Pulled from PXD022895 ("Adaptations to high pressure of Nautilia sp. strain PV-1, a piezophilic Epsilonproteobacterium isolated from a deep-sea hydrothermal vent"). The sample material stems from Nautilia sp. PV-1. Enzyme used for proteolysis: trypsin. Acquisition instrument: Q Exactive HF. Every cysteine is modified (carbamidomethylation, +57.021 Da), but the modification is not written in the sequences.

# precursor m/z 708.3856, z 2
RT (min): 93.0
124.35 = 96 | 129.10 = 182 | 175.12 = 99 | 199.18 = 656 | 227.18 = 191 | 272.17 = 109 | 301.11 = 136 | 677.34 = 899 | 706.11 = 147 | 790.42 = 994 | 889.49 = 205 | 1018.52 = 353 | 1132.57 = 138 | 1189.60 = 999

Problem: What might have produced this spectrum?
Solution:
  IIGNEVIGYANPR (prob. 99%)

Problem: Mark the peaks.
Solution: 175.12 is y1, 199.18 is a2, 227.18 is b2, 272.17 is y2, 301.11 is internal GNE, 677.34 is y6, 790.42 is y7, 889.49 is y8, 1018.52 is y9, 1132.57 is y10, 1189.60 is y11